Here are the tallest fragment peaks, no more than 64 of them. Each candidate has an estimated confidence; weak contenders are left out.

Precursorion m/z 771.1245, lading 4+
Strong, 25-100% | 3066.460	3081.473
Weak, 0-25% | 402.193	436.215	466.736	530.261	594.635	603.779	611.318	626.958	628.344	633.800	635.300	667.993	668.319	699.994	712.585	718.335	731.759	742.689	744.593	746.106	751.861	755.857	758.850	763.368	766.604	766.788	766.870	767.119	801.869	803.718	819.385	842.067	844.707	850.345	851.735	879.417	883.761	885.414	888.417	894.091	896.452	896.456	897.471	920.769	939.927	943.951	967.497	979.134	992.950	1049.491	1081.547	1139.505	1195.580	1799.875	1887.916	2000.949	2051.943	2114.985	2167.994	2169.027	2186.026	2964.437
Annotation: 628.344 y6, 896.456 y9 +AT(-18.01)N, 967.497 y10 +A, 1081.547 y11 +N, 1195.580 y12 +N, 894.091 y25^3+, 402.193 b4, 1799.875 b16, 943.951 b17^2+ +S, 2000.949 b18 +N, 2114.985 b19 +N, 2186.026 b20 +A, 979.134 b28^3+, 611.318 y6-NH3, 879.417 y9-NH3, 939.927 y19-NH3^2+, 1049.491 b19-NH3^2+, 2167.994 b20-H2O, 2169.027 b20-NH3, 766.870 prec-NH3^4+, 3081.473 prec, 767.119 prec-NH3^4+ 13C
First choice: TTAQIHTNYRDGLDVNSNNAAT(-18.01)NPNGVNK
P(correct): 40%
Alternative assignments: nothing close

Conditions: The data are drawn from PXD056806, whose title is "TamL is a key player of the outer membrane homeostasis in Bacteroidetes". The sample was sourced from Flavobacterium johnsoniae. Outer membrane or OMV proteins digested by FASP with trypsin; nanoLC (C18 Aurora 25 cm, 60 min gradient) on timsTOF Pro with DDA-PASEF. Experimental condition: medium: CYE medium. Protein cleavage by trypsin. Instrument of acquisition: timsTOF Pro.